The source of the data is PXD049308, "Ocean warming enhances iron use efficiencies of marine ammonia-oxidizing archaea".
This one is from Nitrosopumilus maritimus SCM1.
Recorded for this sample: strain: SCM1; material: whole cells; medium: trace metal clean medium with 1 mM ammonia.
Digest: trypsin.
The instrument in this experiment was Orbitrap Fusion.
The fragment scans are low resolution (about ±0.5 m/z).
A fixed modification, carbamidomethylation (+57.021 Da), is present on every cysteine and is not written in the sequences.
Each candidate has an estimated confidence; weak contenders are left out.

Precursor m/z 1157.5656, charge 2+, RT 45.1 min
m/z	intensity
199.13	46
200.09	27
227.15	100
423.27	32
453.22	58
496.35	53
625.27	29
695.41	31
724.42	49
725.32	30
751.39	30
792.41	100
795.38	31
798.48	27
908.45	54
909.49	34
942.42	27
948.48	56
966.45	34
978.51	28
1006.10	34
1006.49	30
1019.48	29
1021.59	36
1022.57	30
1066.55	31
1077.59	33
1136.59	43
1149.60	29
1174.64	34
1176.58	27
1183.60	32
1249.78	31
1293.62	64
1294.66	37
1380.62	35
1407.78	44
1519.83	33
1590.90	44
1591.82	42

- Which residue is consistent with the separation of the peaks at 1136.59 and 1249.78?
  The gap amounts to 113.19; the matching residue is leucine or isoleucine (L/I) at residue mass 113.08.

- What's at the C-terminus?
  Lysine [K].

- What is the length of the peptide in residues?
  21 residues long.

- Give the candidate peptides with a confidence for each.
  GMDPSHVALIDISWPNSAFEK
Confidence: 0.99

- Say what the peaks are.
  y3 423.27, y6 695.41, y7 792.41, y8 978.51, y11 1293.62, y13 1519.83, y14 1590.90, y18^2 1006.10, b6 625.27, b7 724.42, b8 795.38, b9 908.45, b10 1021.59, b11 1136.59, b12 1249.78, y13-H2O^2 751.39, b7 13C 725.32, b9 13C 909.49, y11 13C 1294.66, y14 13C 1591.82

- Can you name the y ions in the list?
  y3, y6, y7, y8, y11, y13, y14 and y18.

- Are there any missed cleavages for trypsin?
  Missed cleavages: none.